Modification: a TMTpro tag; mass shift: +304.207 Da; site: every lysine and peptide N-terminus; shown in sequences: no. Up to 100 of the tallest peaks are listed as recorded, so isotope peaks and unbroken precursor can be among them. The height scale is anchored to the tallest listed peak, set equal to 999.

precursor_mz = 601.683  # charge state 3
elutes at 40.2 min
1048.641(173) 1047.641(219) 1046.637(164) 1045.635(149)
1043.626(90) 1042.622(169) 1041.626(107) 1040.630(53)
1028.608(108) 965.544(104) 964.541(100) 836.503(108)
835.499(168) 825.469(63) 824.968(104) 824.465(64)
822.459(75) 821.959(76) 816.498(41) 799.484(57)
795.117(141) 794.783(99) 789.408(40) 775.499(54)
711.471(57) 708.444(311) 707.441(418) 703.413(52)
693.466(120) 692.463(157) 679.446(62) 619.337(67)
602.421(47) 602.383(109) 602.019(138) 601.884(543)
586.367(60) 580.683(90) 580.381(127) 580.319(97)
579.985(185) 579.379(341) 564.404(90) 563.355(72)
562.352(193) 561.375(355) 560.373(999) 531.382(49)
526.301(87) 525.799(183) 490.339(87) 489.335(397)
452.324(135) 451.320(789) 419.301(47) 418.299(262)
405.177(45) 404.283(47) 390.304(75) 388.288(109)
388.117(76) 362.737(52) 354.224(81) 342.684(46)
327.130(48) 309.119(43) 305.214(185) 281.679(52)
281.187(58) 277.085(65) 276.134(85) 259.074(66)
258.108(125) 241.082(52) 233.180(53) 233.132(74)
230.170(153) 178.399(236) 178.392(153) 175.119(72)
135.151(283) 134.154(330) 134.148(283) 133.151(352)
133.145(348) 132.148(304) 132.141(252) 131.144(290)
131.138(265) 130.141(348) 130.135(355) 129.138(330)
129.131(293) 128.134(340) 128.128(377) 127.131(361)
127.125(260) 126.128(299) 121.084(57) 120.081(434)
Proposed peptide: IAAFQEM(ox)LQK, 99%
Chemical formula: C69[13C]14H137N15[15N]4O22S
Calculated mass: 1802.0257 Da
Intensity explained: 70%
Backbone bonds with an ion: 9 of 9
Protein match: Altered inheritance of mitochondria protein 21 (AIM21, P40563)
Residues: 400-409
Neutral mass: 1802.027 Da
Residues whose order the peaks leave open: none
Assignments:
mz,ion
451.320,y1
579.379,y2
692.463,y3
418.299,b1
489.335,b2
560.373,b3
707.441,b4
835.499,b5
964.541,b6
562.352,y2-NH3
281.679,y2-NH3++
775.499,y4-CH4SO
390.304,a1
679.446,a4
258.108,internal-QE
259.074,internal-EM(ox)-H2O
276.134,internal-FQ
277.085,internal-EM(ox)
405.177,internal-FQE
120.081,immonium F
305.214,intact tag
126.128,reporter ion
127.125,reporter ion
127.131,reporter ion
128.128,reporter ion
128.134,reporter ion
129.131,reporter ion
129.138,reporter ion
130.135,reporter ion
130.141,reporter ion
131.138,reporter ion
131.144,reporter ion
132.141,reporter ion
132.148,reporter ion
133.145,reporter ion
133.151,reporter ion
134.148,reporter ion
134.154,reporter ion
135.151,reporter ion
121.084,immonium F 13C
419.301,b1 13C
452.324,y1 13C
490.339,b2 13C
561.375,b3 13C
563.355,y2-NH3 13C
580.381,y2 13C
693.466,y3 13C
708.444,b4 13C
836.503,b5 13C
965.544,b6 13C

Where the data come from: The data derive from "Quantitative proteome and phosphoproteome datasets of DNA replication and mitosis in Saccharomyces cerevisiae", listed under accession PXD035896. The sample material stems from Saccharomyces cerevisiae. Recorded for this sample: strain: W303; material: cells; genotype: wild type; medium: YEPD (yeast extract, peptone, glucose); method: TMT isobaric labelling. Enzyme used for proteolysis: trypsin. Precursors were fragmented using HCD.